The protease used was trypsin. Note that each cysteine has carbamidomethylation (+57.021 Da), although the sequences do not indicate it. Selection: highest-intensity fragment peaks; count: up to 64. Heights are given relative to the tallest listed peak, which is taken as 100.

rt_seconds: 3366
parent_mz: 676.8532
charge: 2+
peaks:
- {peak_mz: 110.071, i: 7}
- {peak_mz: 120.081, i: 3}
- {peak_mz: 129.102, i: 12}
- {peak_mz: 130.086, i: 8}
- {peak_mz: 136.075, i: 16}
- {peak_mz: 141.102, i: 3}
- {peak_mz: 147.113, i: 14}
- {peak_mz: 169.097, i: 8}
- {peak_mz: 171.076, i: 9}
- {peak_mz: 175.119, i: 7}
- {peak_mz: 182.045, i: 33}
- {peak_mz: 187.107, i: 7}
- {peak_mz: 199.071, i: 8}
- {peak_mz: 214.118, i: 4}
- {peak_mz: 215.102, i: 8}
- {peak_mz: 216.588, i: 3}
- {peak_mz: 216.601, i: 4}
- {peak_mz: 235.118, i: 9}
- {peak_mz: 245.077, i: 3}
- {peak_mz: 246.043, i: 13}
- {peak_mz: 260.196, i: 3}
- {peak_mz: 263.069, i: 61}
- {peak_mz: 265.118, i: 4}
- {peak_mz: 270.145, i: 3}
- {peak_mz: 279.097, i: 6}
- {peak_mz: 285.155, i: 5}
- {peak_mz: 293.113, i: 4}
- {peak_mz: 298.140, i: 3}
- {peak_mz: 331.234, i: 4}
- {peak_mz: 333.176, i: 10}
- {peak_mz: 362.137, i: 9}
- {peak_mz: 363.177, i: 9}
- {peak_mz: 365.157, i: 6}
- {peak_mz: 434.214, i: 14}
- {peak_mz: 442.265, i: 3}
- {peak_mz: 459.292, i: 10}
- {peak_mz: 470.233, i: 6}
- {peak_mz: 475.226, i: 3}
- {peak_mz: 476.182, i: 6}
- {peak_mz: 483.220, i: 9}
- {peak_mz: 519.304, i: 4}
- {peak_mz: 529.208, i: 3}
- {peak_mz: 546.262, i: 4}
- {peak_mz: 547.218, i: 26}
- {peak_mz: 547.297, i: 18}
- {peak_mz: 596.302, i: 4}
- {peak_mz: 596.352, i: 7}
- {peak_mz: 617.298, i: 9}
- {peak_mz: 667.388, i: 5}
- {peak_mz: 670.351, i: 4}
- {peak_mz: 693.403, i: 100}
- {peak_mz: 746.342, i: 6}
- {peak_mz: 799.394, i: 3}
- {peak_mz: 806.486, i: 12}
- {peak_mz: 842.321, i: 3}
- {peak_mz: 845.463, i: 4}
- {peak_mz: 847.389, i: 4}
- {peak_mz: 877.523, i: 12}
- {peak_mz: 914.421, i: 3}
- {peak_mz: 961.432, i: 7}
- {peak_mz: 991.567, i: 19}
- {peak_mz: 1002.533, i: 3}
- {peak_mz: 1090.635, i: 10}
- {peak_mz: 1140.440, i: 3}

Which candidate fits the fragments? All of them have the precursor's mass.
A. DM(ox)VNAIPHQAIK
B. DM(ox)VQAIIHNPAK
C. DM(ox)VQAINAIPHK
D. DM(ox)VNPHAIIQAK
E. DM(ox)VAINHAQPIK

Choice A, DM(ox)VNAIPHQAIK.

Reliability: 99%
What each peak is: 110.071 Imm-H; 129.102 y1-H2O; 130.086 y1-NH3; 147.113 y1; 199.071 b2-CH4SO; 214.118 VN internal; 235.118 PH internal; 260.196 y2; 263.069 b2; 285.155 VNA internal; 298.140 b3-CH4SO; 331.234 y3; 362.137 b3; 363.177 PHQ internal; 434.214 PHQA internal; 442.265 y4-NH3; 459.292 y4; 476.182 b4; 483.220 b5-CH4SO; 529.208 b5-H2O; 547.218 b5; 547.297 PHQAI internal; 596.302 b6-CH4SO; 596.352 y5; 693.403 y6; 806.486 y7; 877.523 y8; 991.567 y9; 1090.635 y10